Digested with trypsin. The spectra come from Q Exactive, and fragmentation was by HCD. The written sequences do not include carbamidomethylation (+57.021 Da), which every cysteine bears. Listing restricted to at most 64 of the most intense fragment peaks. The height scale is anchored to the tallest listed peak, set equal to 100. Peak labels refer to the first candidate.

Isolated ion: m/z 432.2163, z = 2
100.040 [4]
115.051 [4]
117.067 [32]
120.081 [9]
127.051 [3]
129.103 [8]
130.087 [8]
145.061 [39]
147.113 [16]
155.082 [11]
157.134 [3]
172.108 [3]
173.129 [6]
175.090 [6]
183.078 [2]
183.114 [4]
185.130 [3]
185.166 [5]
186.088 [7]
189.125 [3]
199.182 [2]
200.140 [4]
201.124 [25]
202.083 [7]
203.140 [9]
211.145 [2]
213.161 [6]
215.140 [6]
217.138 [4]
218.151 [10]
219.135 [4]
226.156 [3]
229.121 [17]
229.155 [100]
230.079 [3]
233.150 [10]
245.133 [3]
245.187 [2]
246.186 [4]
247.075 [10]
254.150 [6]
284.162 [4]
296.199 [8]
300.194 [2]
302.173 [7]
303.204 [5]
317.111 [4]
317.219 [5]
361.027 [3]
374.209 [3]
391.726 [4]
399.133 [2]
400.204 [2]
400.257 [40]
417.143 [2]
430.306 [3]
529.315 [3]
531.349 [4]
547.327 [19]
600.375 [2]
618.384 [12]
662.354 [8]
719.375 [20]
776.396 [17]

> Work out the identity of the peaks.
147.113 → y1
303.204 → y3
400.257 → y4
547.327 → y5
662.354 → y6
719.375 → y7
776.396 → y8
145.061 → b2
202.083 → b3
317.111 → b4
129.103 → y1-H2O
130.087 → y1-NH3
229.155 → y2-NH3
127.051 → b2-H2O
117.067 → a2
115.051 → int. GG
155.082 → int. PG
230.079 → int. GGD
254.150 → int. PGV
120.081 → immonium F

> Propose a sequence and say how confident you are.
SGGDFPGVK
Match confidence: confident, 99%

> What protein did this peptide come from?
Molybdopterin biosynthesis protein CNX1 (AXG93_4295s1190, A0A176WB58), residues 458 to 466; it is shared, with other genes numbering 1.